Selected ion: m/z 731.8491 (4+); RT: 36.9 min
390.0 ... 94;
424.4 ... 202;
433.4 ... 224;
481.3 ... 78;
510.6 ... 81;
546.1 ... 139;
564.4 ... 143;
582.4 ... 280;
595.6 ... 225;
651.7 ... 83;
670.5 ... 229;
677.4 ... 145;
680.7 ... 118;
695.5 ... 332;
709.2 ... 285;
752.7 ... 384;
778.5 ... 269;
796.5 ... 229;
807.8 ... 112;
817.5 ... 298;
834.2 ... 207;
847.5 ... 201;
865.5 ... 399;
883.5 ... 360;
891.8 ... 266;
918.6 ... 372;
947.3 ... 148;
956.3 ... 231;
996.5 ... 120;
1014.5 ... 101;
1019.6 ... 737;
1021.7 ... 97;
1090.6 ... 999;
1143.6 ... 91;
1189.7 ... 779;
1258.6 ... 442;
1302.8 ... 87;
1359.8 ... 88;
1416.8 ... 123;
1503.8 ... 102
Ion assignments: 1090.6 y10 | 1189.7 y11 | 1019.6 y9 | 1258.6 b11 | 865.5 b8-H2O | 752.7 y15++ | 918.6 y8 | 883.5 b8 | 695.5 b6 | 817.5 y7 | 709.2 y14++ | 582.4 b5 | 778.5 b7-H2O | 891.8 y17++ | 956.3 y18++ | 796.5 b7 | 670.5 y6 | 595.6 y11++ | 834.2 y16++ | 947.3 y18-H2O++ | 677.4 b6-H2O | 564.4 b5-H2O | 546.1 y10++ | 1416.8 y14 | 996.5 b9-H2O | 680.7 y13++ | 1503.8 y15 | 1014.5 b9 | 1021.7 y19++ | 1143.6 b10 | 1359.8 y13 | 1302.8 y12 | 510.6 y9++ | 481.3 b4
Proposed peptides:
1) HVEDTLTSMEDYSGGIVATTFSSHIAR (confident)
Mods: none | Formula: C125H194N34O45S | Mass error: +0.5 ppm | Intensity explained: 91% | Bond coverage: 18 of 26 | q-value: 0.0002 | Measured neutral mass: 2923.367 Da | Order taken from the database: H1-D4, S22-R27

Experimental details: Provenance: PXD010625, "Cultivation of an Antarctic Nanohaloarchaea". Conditions of this sample: run type: fraction series; organism: Candidatus Nanohaloarchaeum antarcticus with Halorubrum lacusprofundi (enrichment co-culture); material: cells (whole cell protein extract); extract: SDS-PAGE gel slice, in-gel trypsin digest; fraction: gel slice 52-95 kDa. Digested with trypsin. Instrument for these spectra: Orbitrap Fusion Lumos. MS2 resolution: low (0.5 m/z tolerance).